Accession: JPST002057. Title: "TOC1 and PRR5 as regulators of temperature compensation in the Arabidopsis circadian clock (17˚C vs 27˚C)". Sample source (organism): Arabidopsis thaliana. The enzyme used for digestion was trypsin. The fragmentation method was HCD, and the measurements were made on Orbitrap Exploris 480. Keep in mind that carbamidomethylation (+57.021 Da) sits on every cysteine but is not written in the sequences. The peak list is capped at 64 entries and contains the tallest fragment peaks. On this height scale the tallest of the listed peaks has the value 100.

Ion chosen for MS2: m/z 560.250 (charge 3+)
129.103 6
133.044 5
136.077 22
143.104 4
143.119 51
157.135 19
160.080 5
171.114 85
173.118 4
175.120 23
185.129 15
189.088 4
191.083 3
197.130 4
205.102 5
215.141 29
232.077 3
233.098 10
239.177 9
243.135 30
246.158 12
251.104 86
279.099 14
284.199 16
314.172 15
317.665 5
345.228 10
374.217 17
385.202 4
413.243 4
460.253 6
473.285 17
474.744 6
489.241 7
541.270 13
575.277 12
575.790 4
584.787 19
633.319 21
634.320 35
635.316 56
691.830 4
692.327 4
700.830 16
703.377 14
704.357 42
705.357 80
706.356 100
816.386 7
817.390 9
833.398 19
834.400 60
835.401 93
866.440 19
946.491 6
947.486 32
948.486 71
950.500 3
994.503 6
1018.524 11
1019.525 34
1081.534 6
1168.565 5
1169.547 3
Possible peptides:
  DYMTSSQYKDDVAR (very strong)
PTMs: none
Intensity explained: 26%
Backbone bonds with an ion: 12 of 13
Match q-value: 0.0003
Protein match: (thale cress) hypothetical protein (AXX17_At1g03340, A0A178WEF3)
Taxon: Arabidopsis thaliana
Residues whose order the peaks leave open: D1-Y2
Matched peaks:
* 136.077 = imm. Y
* 173.118 = y3++
* 175.120 = y1
* 246.158 = y2
* 251.104 = a2
* 279.099 = b2
* 345.228 = y3
* 460.253 = y4
* 489.241 = y8-NH3++
* 541.270 = y9++
* 575.277 = y5
* 584.787 = y10++
* 635.316 = y11++
* 691.830 = y12-H2O++
* 692.327 = y12-H2O++ M+1
* 700.830 = y12++
* 703.377 = y6
* 866.440 = y7
* 994.503 = y8
* 1081.534 = y9
* 1168.565 = y10
Probable second peptide in the scan: VALEACVQAR [z=2] - b2 171.114, b3 284.199, y3 374.217, b4 413.243, y4 473.285, y5 633.319, y6 704.357, y7 833.398